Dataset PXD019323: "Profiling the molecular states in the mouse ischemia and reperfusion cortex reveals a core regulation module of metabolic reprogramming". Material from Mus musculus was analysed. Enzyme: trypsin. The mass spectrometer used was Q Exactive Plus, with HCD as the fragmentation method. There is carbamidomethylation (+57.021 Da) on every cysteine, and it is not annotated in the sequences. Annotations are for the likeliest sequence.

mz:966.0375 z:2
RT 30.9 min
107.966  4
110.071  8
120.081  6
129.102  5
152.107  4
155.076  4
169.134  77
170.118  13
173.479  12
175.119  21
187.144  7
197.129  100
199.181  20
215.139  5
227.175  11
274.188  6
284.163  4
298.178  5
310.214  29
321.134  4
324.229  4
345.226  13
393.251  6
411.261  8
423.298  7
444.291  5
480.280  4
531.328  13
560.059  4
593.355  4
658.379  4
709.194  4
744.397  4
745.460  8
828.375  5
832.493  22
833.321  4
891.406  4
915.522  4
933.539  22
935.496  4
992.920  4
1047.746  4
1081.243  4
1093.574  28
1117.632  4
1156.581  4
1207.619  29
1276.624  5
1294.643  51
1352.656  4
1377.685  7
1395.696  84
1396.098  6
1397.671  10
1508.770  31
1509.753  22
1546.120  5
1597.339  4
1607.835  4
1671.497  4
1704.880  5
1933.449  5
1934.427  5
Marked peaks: 175.119 [y1] | 274.188 [y2] | 345.226 [y3] | 444.291 [y4] | 531.328 [y5] | 745.460 [y6] | 832.493 [y7] | 933.539 [y8] | 1093.574 [y9] | 1207.619 [y10] | 1294.643 [y11] | 1395.696 [y12] | 1508.770 [y13] | 1607.835 [y14] | 1704.880 [y15] | 227.175 [b2] | 324.229 [b3] | 423.298 [b4] | 744.397 [b13²⁺] | 915.522 [y8-H2O] | 1276.624 [y11-H2O] | 1377.685 [y12-H2O] | 199.181 [a2] | 169.134 [int. PV-CO] | 187.144 [int. IT-CO] | 197.129 [int. PV] | 215.139 [int. IT] | 310.214 [int. IPV] | 411.261 [int. PVIT]
Peptide call: LIPVITSNCTSK[+86.0368]SVAVR
Posterior probability: 90%
Mods: hydroxyisobutyrylation on K12; Chemical formula: C83H147N23O27S; Mass error: +2.4 ppm; Share of listed intensity explained: 76%; Bonds covered: 15 of 16; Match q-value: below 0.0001; Source protein: CLIP-associating protein 1 (Clasp1, Q80TV8); Location: 445-461; Observed mass: 1930.060 Da; Order taken from the database: none